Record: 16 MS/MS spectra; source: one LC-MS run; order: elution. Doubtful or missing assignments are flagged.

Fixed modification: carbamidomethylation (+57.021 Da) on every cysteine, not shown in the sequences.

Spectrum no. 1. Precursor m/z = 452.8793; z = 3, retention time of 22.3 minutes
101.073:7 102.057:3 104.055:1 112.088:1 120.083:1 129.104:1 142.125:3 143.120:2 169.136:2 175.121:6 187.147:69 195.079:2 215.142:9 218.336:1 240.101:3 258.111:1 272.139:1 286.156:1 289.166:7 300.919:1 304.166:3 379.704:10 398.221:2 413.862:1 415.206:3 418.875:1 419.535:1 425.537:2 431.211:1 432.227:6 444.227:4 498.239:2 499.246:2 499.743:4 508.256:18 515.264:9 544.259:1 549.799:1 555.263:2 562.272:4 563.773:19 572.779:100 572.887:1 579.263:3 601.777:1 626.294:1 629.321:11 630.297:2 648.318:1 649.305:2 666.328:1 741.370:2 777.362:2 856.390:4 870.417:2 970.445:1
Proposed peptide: ERFESQM[Oxidation]QER selected as M+1
Certainty: very likely, 90%
Not ruled out: -
Fragment ions:
515.264  y4-CH4SO
101.073  immonium Q
432.227  y3
175.121  y1
562.272  b4
579.263  y4
304.166  y2
102.057  a1
649.305  b5
777.362  b6
544.259  b4-H2O
286.156  b2
112.088  immonium R-NH3
431.211  p-CH4SO^3
104.055  immonium M
120.083  immonium F

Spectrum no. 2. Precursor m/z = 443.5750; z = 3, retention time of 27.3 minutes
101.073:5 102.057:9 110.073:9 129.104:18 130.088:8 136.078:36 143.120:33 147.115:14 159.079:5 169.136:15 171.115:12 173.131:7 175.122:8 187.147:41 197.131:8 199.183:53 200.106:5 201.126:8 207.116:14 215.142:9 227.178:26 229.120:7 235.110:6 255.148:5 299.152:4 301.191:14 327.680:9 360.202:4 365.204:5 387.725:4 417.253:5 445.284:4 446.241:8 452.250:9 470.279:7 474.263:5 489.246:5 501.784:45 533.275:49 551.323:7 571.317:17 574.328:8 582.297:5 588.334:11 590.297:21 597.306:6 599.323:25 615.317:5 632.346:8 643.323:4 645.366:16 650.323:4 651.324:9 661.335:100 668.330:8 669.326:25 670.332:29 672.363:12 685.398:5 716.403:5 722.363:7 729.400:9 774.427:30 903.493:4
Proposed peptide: KNNLEPVSSSPR selected as M+1
Certainty: very likely, 90%
Not ruled out: -
Fragment ions:
533.275  y5
599.323  b5
102.057  immonium E
729.400  y7
175.122  y1
446.241  y4
632.346  y6
470.279  b4
365.204  y7^2
255.148  y2-NH3
582.297  b5-NH3
615.317  y6-NH3

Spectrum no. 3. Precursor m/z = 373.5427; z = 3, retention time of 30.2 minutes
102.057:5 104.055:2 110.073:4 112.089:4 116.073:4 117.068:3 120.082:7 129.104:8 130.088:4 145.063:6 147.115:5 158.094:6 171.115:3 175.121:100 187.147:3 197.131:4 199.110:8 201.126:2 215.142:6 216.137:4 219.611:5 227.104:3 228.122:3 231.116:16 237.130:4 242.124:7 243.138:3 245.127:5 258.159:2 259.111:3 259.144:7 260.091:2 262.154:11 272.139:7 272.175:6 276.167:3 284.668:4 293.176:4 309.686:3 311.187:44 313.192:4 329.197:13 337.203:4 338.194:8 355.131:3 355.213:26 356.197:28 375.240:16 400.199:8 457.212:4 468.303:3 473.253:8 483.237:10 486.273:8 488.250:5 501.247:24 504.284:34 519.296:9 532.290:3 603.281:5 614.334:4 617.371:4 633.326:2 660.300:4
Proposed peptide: RDQTLEISR selected as M+1
Certainty: near certain, 99%
Not ruled out: -
Fragment ions:
175.121  y1
504.284  y4
501.247  b4
375.240  y3
262.154  y2
483.237  b4-H2O
486.273  y4-H2O
400.199  b3
473.253  a4
272.139  b2
242.124  b4-H2O^2
158.094  y1-NH3
215.142  internal TL
102.057  immonium E
245.127  y2-NH3
617.371  y5
112.089  immonium R-NH3
197.131  internal TL-H2O
614.334  b5
243.138  internal LE
187.147  internal TL-CO
201.126  internal IS

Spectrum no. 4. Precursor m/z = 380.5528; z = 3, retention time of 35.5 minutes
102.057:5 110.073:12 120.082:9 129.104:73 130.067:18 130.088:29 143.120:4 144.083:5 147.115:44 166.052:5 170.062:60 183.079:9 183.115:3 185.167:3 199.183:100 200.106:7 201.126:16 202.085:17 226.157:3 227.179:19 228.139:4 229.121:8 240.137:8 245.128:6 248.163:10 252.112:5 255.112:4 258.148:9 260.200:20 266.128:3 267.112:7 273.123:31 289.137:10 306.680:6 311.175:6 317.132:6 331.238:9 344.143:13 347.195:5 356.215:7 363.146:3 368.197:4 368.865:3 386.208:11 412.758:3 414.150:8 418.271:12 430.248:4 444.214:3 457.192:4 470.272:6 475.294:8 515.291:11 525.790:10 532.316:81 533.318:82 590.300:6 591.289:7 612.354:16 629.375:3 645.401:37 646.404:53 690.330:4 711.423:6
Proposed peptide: AQDLVHNLTK selected as M+1
Certainty: near certain, 99%
Not ruled out: -
Fragment ions:
129.104  y1-H2O
147.115  y1
130.088  y1-NH3
612.354  y5
110.073  immonium H
248.163  y2
525.790  y9-NH3^2
183.079  b2-NH3
475.294  y4
200.106  b2
356.215  y6^2
306.680  y5^2
711.423  y6
470.272  y8^2
412.758  y7^2

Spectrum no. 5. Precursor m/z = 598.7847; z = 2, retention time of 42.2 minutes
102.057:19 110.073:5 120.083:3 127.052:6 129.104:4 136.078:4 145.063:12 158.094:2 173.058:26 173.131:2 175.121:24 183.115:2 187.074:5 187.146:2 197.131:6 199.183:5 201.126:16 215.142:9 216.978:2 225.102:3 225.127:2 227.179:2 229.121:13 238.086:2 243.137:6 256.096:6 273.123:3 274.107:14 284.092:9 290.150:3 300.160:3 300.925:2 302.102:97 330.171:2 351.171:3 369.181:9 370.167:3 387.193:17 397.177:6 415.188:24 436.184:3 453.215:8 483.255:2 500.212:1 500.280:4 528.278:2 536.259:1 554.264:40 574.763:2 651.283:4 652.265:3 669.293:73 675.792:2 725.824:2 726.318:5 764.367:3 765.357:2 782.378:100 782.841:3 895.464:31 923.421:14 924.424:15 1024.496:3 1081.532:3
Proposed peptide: N[Deamidated]GEIIDTYDR
Certainty: near certain, 99%
Not ruled out: -
Fragment ions:
782.378  y6
302.102  b3
669.293  y5
554.264  y4
895.464  y7
173.058  b2
175.121  y1
415.188  b4
102.057  immonium E
387.193  a4
201.126  internal ID-CO
274.107  a3
229.121  internal ID
145.063  a2
215.142  internal EI-CO
284.092  b3-H2O
453.215  y3
397.177  b4-H2O
243.137  internal EI
199.183  internal II-CO
187.074  internal GE
500.280  a5
651.283  y5-H2O
136.078  immonium Y
764.367  y6-H2O
290.150  y2
273.123  y2-NH3
652.265  y5-NH3
1081.532  y9
300.160  internal GEI
436.184  y3-NH3
765.357  y6-NH3
225.127  internal EI-H2O
227.179  internal II
158.094  y1-NH3
330.171  internal IDT
528.278  b5

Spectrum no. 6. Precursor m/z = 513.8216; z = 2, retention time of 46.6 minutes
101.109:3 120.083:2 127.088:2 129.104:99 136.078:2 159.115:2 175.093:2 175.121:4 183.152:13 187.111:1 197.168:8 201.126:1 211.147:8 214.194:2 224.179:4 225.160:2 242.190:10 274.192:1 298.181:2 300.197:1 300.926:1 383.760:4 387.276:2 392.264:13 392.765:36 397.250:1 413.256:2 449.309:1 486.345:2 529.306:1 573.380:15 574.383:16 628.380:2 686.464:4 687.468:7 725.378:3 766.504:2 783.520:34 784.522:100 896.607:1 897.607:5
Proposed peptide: no reliable match

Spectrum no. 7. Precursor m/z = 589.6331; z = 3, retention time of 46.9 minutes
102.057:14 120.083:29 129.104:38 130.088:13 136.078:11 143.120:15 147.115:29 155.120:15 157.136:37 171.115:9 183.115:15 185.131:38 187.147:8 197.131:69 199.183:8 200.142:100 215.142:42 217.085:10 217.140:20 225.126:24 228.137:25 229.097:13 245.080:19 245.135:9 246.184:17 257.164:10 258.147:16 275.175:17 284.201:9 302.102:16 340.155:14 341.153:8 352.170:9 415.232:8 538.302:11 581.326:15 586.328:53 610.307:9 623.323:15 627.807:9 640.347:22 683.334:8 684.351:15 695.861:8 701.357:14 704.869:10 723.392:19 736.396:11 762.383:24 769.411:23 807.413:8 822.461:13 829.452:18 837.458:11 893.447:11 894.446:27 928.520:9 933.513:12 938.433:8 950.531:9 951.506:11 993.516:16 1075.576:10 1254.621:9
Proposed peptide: ELDEGFFVKDPNEVK selected as M+1
Certainty: near certain, 99%
Not ruled out: -
Fragment ions:
586.328  y5
215.142  a2
129.104  y1-H2O
147.115  y1
120.083  immonium F
225.126  b2-H2O
762.383  y13^2
640.347  y11^2
829.452  y7
246.184  y2
302.102  internal DEG
340.155  b3-H2O
701.357  y6
102.057  a1
130.088  y1-NH3
538.302  y9^2
704.869  y12^2
352.170  internal GFF
928.520  y8
415.232  y7^2
695.861  y12-H2O^2

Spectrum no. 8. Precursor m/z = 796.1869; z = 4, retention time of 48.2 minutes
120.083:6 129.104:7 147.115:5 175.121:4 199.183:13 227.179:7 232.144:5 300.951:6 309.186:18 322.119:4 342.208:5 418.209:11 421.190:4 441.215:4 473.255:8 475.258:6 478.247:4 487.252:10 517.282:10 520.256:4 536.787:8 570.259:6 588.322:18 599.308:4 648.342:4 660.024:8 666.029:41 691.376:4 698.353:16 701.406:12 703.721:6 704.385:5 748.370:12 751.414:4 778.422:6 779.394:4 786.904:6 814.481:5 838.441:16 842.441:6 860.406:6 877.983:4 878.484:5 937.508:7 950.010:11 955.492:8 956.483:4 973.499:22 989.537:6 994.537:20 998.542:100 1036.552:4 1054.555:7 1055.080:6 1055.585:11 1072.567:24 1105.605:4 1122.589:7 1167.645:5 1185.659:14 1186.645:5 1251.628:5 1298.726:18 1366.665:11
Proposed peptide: EEEKTVSGIVLPGSAQEKPQTGTIIAVGEGR selected as M+1
Certainty: near certain, 99%
Not ruled out: -
Fragment ions:
998.542  y20^2
666.029  y20^3
1072.567  b10
973.499  b9
588.322  y6
1298.726  y13
698.353  b6-H2O
1185.659  b11
199.183  internal II-CO
701.406  y7
418.209  y4
1055.585  y11-H2O
950.010  y19^2
487.252  b9^2
517.282  y5
536.787  b10^2
955.492  b9-H2O
227.179  internal II
1054.555  b20^2
989.537  y20-H2O^2
1055.080  y21^2
860.406  b8
778.422  y15^2
703.721  y21^3
570.259  internal PGSAQE
232.144  y2
1167.645  b11-H2O
878.484  y17^2+i
814.481  y8
478.247  b9-H2O^2
956.483  b9-NH3
175.121  y1
441.215  internal PGSAQ
877.983  y17^2

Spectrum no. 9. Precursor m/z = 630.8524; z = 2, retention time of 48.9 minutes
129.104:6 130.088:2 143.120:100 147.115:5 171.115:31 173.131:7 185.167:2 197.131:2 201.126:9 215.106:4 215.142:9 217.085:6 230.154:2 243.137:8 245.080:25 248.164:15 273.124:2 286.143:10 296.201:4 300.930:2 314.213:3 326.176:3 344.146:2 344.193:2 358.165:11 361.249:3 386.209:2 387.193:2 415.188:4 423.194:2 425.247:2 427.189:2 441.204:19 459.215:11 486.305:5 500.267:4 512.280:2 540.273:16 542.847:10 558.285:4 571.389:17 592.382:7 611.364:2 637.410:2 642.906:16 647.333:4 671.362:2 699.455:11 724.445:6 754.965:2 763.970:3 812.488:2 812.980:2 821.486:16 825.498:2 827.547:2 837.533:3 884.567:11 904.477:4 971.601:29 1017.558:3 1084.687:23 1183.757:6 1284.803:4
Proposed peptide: IEIGTVFPNNR selected as M+1
Certainty: toss-up, 55%
Not ruled out: -
Fragment ions:
215.142  a2
243.137  b2
647.333  y5
500.267  y4
904.477  y8
1017.558  y9

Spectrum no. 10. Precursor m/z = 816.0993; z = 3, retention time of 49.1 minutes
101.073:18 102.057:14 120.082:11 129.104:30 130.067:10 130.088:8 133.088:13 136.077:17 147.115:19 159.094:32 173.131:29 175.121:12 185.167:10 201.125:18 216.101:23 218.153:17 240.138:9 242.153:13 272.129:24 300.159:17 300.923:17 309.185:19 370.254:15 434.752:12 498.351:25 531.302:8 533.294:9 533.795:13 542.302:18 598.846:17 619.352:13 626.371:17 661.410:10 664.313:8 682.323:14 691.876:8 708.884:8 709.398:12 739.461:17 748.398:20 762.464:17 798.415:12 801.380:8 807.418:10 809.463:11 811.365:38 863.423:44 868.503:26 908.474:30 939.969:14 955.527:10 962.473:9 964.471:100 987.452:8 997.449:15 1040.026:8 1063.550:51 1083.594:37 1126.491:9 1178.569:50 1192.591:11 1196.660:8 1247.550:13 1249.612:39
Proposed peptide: KQIQQLESQLADVTDENSSLAK selected as M+1
Certainty: near certain, 99%
Not ruled out: -
Fragment ions:
964.471  y9
1063.550  y10
1178.569  y11
863.423  y8
1249.612  y12
1083.594  b9
129.104  y1-H2O
868.503  b7
216.101  internal SQ
748.398  y7
147.115  y1
101.073  immonium Q
542.302  b9^2
201.125  y2-NH3
626.371  b5
218.153  y2
739.461  b6
598.846  b10^2
300.159  internal LAD
370.254  b3
102.057  immonium E
533.795  b9-NH3^2
242.153  internal QI
619.352  y6
434.752  b7^2
120.082  b2-H2O^2
955.527  b8
962.473  b17-NH3^2
533.294  b9-H2O^2
240.138  b2-NH3
1196.660  b10
130.088  y1-NH3
691.876  b12^2

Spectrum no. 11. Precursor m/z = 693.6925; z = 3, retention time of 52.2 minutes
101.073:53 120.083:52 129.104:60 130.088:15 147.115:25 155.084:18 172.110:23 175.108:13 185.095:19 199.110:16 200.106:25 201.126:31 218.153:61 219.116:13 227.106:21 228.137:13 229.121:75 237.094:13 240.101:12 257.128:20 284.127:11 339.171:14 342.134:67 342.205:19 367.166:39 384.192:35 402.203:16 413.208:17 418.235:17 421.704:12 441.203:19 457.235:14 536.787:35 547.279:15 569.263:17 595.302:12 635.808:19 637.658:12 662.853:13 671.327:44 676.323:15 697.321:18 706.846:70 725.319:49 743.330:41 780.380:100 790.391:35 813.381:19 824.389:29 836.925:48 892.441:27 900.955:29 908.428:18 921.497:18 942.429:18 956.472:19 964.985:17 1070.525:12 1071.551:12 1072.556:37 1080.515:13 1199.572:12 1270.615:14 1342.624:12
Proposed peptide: unknown

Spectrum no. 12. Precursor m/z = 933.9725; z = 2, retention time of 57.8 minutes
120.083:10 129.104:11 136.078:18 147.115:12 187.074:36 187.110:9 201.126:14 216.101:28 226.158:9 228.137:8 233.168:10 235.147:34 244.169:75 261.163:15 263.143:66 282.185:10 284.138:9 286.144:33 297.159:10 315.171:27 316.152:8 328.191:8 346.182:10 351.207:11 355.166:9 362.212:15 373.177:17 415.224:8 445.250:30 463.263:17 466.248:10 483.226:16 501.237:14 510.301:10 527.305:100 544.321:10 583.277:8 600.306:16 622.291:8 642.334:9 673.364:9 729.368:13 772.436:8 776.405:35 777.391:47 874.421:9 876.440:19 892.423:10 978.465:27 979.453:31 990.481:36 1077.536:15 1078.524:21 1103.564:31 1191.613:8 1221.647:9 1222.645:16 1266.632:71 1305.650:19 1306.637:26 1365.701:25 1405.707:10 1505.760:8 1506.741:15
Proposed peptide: GEVSQVYLNFSDPWPK selected as M+1
Certainty: near certain, 99%
Not ruled out: -
Fragment ions:
527.305  y4
244.169  y2
1266.632  y10
263.143  internal VY
990.481  y8
187.074  b2
235.147  internal VY-CO
286.144  b3
1103.564  y9
216.101  internal SQ
315.171  internal VSQ
1365.701  y11
876.440  y7
136.078  immonium Y
373.177  b4
600.306  b6
483.226  b5-H2O
501.237  b5
729.368  y6
147.115  y1
129.104  y1-H2O
120.083  immonium F
297.159  internal VSQ-H2O
226.158  y2-H2O
187.110  internal VS
355.166  b4-H2O
642.334  y5
583.277  b6-NH3
228.137  internal QV
316.152  internal EVS

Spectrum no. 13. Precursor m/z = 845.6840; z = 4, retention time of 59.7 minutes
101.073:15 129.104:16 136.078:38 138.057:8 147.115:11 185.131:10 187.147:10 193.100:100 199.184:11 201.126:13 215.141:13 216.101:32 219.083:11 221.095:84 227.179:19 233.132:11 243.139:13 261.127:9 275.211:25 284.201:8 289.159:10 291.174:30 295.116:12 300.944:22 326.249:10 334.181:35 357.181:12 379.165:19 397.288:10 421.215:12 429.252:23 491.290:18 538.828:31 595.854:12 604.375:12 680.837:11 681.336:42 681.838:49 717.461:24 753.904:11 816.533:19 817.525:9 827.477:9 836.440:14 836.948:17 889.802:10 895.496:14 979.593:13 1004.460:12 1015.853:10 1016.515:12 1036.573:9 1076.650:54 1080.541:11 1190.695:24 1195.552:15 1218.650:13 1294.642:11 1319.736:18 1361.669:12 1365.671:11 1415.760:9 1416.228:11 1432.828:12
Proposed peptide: GYLSQYMVTDNDKMEAVLENPYVLITDKK selected as M+2
Certainty: very likely, 95%
Not ruled out: -
Fragment ions:
193.100  a2
221.095  b2
1076.650  y9
136.078  immonium Y
334.181  b3
216.101  internal SQ
538.828  y9^2
275.211  y2
1190.695  y10
717.461  y6
379.165  internal SQY
227.179  internal LI
816.533  y7
1319.736  y11
491.290  y4
129.104  y1-H2O
101.073  immonium Q
243.139  internal LE
979.593  y8
215.141  internal IT
201.126  internal LS
604.375  y5
1432.828  y12
421.215  b4
295.116  internal YM
357.181  internal LEN
595.854  y10^2
147.115  y1
199.184  internal LI-CO
233.132  internal PY-CO
187.147  internal IT-CO
326.249  internal VLI
261.127  internal PY
284.201  internal AVL

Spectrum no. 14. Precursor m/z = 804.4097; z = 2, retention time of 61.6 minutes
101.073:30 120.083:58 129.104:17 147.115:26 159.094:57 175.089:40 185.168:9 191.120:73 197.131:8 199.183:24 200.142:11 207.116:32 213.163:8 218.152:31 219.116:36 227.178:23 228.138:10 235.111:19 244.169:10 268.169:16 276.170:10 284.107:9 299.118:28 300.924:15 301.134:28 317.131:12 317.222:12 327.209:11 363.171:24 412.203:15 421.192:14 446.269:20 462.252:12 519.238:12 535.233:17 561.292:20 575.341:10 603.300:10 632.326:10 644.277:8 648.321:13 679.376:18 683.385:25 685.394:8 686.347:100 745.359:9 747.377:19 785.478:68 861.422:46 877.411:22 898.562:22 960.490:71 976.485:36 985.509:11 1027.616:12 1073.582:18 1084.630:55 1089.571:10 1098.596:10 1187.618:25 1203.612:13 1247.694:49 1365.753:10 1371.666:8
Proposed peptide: AFW[Oxidation]NIVNWDEVAK
Certainty: likely, 75%
Not ruled out: -
Fragment ions:
686.347  y11-H2O^2
191.120  a2
960.490  y8
120.083  immonium F
159.094  immonium W
861.422  b7
219.116  b2
218.152  y2
301.134  internal NW
147.115  y1
1187.618  y10
561.292  y5
446.269  y4
1073.582  y9
535.233  b4
129.104  y1-H2O
421.192  b3
648.321  b5
317.131  internal W[Oxidation]N
317.222  y3
200.142  y2-H2O
327.209  internal NIV
228.138  internal NI
185.168  internal IV-CO
1371.666  y11-H2O
213.163  internal IV

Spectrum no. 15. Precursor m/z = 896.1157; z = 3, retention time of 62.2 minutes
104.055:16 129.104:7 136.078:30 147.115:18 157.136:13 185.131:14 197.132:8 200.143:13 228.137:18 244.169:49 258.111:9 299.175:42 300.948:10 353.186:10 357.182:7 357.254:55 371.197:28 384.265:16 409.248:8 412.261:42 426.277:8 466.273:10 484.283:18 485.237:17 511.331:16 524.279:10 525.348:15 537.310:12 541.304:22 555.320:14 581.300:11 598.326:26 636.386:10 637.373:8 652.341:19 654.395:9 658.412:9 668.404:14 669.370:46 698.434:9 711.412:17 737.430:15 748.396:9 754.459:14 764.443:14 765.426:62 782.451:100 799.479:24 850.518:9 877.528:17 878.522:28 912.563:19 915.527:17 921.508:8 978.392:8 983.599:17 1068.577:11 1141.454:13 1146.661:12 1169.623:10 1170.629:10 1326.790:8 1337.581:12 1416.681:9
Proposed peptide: AGNSDAAFEDYPVMAYAITQNVPLK selected as M+1
Certainty: very likely, 90%
Not ruled out: -
Fragment ions:
782.451  y7-NH3
357.254  y3
136.078  immonium Y
799.479  y7
912.563  y8
147.115  y1
983.599  y9
104.055  immonium M
1141.454  b11
1337.581  b13
1146.661  y10
258.111  internal DAA
698.434  y6
978.392  b10
129.104  y1-H2O

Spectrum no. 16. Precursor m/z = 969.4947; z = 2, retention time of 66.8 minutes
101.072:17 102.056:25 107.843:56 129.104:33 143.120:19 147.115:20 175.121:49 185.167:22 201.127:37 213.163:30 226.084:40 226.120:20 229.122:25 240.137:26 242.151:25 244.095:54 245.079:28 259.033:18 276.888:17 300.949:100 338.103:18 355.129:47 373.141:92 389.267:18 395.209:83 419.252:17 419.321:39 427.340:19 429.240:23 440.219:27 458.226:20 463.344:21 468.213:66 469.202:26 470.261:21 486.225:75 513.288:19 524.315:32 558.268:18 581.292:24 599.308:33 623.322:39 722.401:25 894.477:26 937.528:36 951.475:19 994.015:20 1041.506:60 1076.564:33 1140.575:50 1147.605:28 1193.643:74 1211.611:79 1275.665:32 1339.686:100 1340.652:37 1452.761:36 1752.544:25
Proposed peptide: ENELIQAVM[Oxidation]TAVLDGYR
Certainty: near certain, 99%
Not ruled out: -
Fragment ions:
1339.686  y12
373.141  b3
395.209  y3
1211.611  y11
486.225  b4
468.213  b4-H2O
1041.506  y9
244.095  b2
1140.575  y10
175.121  y1
355.129  b3-H2O
226.084  b2-H2O
623.322  y5
201.127  internal LD-CO
1452.761  y13
599.308  b5
213.163  internal VL
469.202  b4-NH3
894.477  y8
102.056  a1
722.401  y6
229.122  internal LD
242.151  internal IQ
581.292  b5-H2O
185.167  internal VL-CO
458.226  a4
101.072  immonium Q

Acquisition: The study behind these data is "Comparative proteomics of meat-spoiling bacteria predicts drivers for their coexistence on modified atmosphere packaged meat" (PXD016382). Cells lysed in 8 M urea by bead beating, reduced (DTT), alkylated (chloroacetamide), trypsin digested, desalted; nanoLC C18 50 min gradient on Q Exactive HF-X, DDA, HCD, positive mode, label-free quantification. Sample conditions: material: bacterial cells; medium: meat simulation medium; time: exponential growth phase. Peptides were produced with trypsin as the protease. Recorded with HCD fragmentation (instrument: Q Exactive HF-X).